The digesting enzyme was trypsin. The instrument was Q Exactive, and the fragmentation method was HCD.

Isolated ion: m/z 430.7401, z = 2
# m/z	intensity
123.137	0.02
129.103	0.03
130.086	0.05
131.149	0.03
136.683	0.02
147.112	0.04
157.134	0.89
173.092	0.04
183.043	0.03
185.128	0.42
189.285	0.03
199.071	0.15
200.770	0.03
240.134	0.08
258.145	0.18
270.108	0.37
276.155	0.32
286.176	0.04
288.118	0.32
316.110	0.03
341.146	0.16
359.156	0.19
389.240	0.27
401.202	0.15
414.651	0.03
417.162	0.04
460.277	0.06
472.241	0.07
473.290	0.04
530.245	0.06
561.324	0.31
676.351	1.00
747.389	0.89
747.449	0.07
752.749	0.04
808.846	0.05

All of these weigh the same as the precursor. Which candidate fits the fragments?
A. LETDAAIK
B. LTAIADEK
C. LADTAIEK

LADTAIEK (C).

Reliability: near certain, 99%
Labelled peaks: 129.103 y1-H2O, 130.086 y1-NH3, 147.112 y1, 157.134 a2, 173.092 int TA, 185.128 b2, 258.145 y2-H2O, 270.108 int ADT-H2O, 276.155 y2, 286.176 int TAI, 288.118 int ADT, 359.156 int ADTA, 389.240 y3, 401.202 b4, 460.277 y4, 472.241 b5, 561.324 y5, 676.351 y6, 747.389 y7